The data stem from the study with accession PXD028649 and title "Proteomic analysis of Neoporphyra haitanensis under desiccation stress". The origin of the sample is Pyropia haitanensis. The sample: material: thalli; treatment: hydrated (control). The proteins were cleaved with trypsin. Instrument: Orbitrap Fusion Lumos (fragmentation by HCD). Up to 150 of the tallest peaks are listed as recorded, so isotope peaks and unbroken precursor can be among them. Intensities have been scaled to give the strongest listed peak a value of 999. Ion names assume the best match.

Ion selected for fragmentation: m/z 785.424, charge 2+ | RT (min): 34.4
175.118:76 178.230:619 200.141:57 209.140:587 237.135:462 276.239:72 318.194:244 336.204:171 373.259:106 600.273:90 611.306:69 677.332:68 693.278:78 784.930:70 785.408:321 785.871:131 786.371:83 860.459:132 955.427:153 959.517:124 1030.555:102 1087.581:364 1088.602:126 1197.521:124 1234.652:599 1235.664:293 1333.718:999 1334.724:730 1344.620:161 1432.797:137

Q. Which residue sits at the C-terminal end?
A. Arginine, i.e. R.

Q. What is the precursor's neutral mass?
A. Computed: 1568.833 Da. Method: (m/z − 1.00728) × 2.

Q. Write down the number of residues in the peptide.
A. 15 residues in total.

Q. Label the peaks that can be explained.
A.
1333.718 y_13
1334.724 y_13 iso1
1234.652 y_12
209.140 a_2
237.135 b_2
1087.581 y_11
1235.664 y_12 iso1
318.194 b_3-H2O
336.204 b_3
1432.797 y_14
860.459 y_8
959.517 y_9
373.259 y_3
1030.555 y_10
175.118 y_1

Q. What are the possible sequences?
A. HVVFGAVVSGEDVVR
Posterior probability: 99%
Other contenders: none in contention

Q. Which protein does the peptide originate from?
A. Uncharacterized protein (I4F81_003251, A0ACC3BRW9, Pyropia yezoensis), residues 158 to 172.

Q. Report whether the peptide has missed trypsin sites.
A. Zero.

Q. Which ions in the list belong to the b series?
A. b2 and b3.